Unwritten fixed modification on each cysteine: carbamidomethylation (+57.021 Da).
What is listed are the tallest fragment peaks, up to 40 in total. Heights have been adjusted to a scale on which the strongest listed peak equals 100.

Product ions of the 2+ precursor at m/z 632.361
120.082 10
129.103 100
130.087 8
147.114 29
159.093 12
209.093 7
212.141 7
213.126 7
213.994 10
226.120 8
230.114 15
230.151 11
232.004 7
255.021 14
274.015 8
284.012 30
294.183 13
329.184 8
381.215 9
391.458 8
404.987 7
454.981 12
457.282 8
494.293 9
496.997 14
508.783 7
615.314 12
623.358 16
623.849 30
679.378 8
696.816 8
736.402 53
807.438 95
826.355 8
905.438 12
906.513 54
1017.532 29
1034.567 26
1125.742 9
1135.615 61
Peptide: KTQVAGGQLSFK
Assignment confidence: very strong
Alternative assignments: none
Modified residues: none
Elemental formula: C56H94N16O17
Matched intensity: 75%
Organism: Homo sapiens
Ion assignments: imm. F = 120.08; y1-H2O+ = 129.10; y1-NH3+ = 130.09; y1+ = 147.11; b2-H2O+ = 212.14; b2-NH3+ = 213.13; TQ internal = 230.11; b2+ = 230.15; y2+ = 294.18; TQV internal = 329.18; y3+ = 381.22; b4+ = 457.28; y10-H2O++ = 508.78; precursor-H2O++ = 623.36; precursor-NH3++ = 623.85; y6+ = 679.38; y7+ = 736.40; y8+ = 807.44; y9+ = 906.51; y10-NH3+ = 1017.53; y10+ = 1034.57; y11+ = 1135.62

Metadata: The sample originates from Homo sapiens. Which fragmentation method? HCD.